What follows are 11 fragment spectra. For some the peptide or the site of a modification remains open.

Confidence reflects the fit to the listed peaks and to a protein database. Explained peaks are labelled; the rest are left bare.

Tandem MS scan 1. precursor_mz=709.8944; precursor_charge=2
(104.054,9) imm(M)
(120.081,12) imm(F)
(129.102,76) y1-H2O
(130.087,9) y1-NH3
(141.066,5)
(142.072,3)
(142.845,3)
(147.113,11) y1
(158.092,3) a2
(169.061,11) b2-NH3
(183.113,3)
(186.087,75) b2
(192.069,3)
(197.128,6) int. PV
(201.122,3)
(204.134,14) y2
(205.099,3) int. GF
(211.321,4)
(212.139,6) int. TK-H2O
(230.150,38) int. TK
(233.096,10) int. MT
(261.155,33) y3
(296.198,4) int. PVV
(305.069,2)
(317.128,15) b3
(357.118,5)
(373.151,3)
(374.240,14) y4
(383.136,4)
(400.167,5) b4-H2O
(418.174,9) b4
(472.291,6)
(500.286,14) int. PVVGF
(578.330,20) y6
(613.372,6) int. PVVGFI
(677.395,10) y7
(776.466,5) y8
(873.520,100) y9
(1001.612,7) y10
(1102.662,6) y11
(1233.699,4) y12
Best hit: ANMTKPVVGFIGGK (prob. 0.99)
Calculated monoisotopic mass: 1417.7752 Da
Precursor error: -0.6 ppm
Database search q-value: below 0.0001
Organism: Bacillus subtilis

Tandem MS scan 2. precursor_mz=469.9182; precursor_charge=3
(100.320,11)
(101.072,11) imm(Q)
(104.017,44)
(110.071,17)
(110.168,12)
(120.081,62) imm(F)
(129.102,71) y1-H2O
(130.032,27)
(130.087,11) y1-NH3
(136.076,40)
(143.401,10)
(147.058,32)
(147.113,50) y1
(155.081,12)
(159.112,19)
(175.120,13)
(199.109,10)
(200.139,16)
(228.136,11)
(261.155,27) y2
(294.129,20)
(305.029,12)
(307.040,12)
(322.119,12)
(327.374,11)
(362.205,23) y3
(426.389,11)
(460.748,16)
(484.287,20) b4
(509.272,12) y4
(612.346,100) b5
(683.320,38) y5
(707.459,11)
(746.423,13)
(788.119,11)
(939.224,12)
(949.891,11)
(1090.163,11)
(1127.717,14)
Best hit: LRVDQIC[+71.0371]FTNK (prob. 0.90)
Organism: Bacillus subtilis

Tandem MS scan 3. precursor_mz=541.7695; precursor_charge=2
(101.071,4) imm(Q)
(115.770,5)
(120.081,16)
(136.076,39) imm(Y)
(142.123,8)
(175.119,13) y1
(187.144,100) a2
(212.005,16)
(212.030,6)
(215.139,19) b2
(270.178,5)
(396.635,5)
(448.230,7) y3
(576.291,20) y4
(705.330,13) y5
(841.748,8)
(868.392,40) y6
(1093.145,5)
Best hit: TLYEQC[+71.0371]VR (prob. 0.90)
Organism: Bacillus subtilis

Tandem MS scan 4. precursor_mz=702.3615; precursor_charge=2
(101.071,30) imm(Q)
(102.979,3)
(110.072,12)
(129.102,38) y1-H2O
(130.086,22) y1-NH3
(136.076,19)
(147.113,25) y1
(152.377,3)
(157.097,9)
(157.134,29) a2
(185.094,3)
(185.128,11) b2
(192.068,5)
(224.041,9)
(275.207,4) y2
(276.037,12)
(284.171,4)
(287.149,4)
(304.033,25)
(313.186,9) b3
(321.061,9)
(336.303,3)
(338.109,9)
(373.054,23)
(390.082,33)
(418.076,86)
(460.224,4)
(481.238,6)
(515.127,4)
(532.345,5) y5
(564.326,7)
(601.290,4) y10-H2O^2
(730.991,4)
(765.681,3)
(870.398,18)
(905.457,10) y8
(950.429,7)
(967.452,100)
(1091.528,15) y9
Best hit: ALQWEEDGSIKK (prob. 0.99)
Calculated monoisotopic mass: 1402.7092 Da
Precursor error: -0.6 ppm
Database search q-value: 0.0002
Organism: Bacillus subtilis

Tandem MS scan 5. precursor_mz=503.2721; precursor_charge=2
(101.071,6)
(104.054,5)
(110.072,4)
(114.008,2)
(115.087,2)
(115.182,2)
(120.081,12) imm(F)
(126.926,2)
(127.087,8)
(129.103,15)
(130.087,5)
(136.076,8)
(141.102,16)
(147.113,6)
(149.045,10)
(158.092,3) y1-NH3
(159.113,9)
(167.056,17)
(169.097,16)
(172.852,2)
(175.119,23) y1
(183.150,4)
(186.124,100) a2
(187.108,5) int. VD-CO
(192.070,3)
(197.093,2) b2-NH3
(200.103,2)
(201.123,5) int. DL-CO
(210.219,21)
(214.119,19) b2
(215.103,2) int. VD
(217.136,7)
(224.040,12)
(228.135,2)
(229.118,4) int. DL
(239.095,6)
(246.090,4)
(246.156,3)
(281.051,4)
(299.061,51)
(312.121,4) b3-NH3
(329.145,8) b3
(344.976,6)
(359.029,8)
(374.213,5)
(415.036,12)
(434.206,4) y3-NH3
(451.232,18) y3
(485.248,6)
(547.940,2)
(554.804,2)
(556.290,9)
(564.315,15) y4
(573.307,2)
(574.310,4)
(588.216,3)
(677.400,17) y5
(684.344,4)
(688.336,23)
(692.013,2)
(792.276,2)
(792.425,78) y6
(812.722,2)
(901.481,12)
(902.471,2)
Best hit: NVDLIFER (prob. 0.99)
Calculated monoisotopic mass: 1004.5291 Da
Precursor error: +0.5 ppm
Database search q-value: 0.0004
Organism: Bacillus subtilis

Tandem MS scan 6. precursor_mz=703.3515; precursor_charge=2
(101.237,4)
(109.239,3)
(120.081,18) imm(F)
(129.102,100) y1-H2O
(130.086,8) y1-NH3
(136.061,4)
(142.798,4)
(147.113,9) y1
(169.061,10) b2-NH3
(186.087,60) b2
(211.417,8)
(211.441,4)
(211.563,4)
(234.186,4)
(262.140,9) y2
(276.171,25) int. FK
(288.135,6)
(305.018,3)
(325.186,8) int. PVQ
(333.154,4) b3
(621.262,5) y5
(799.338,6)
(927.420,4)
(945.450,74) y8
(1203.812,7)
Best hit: ANFKPVQTEEDK (prob. 0.99)
Calculated monoisotopic mass: 1404.6885 Da
Precursor error: -0.0 ppm
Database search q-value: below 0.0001
Organism: Bacillus subtilis

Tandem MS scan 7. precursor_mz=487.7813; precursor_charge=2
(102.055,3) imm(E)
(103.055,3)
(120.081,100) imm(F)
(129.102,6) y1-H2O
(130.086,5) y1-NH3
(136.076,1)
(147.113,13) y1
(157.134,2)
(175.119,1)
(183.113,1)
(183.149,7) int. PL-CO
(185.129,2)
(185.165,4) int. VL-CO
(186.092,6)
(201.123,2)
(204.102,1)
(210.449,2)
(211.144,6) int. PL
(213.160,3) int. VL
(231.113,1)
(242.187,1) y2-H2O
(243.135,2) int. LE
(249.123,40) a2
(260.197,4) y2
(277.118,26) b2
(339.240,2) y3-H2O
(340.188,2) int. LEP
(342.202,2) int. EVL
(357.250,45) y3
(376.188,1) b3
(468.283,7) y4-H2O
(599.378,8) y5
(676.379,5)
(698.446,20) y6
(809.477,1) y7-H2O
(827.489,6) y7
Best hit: FEVLEPLK (prob. 0.99)
Calculated monoisotopic mass: 973.5484 Da
Precursor error: -0.4 ppm
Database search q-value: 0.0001
Organism: Bacillus subtilis

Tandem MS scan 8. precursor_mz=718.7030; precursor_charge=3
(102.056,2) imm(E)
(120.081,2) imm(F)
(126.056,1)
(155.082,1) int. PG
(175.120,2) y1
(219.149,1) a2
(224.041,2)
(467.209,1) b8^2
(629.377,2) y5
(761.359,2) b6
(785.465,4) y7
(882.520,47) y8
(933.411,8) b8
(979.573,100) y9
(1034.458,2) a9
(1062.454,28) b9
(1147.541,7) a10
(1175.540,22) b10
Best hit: VFNREDGDELPPGVNQLVR (prob. 0.90)
Calculated monoisotopic mass: 2153.0865 Da
Precursor error: +0.3 ppm
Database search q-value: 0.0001
Organism: Bacillus subtilis

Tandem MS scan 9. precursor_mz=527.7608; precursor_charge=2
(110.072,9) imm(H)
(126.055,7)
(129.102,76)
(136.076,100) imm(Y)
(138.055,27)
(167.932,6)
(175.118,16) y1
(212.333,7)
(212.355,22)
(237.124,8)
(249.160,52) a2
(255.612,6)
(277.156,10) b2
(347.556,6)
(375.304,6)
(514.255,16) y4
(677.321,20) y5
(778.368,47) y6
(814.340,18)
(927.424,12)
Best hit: LYTYAHMR (prob. 0.99)
Calculated monoisotopic mass: 1053.5066 Da
Precursor error: +0.4 ppm
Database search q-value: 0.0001
Organism: Bacillus subtilis

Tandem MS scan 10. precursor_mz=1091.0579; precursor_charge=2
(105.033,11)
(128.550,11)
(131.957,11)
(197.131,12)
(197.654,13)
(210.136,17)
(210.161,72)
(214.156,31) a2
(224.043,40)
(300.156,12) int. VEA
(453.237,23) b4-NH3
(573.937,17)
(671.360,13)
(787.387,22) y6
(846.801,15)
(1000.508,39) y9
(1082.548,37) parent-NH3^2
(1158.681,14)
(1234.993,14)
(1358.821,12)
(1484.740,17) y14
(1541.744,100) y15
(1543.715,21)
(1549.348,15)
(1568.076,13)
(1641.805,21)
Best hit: QIVEAVGGAENIAAATHC[+71.0371]VTR (prob. 0.60) / other (prob. 0.40)

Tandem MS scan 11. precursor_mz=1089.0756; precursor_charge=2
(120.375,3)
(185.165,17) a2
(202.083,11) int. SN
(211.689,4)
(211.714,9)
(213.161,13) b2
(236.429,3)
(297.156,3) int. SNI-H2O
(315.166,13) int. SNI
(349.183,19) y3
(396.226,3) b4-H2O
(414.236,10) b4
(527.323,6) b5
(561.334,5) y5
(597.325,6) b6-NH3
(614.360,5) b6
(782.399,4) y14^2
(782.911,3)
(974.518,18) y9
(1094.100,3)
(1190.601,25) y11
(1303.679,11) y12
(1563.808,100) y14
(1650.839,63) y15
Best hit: LVSNISPYLTDGENILVSSR (prob. 0.90)
Calculated monoisotopic mass: 2176.1376 Da
Precursor error: -0.4 ppm
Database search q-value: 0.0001
Organism: Bacillus subtilis

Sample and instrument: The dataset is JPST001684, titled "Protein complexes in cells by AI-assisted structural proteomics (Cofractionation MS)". Sample origin: Bacillus subtilis subsp. subtilis str. 168. The peptides result from digestion with trypsin. MS instrument: Q Exactive.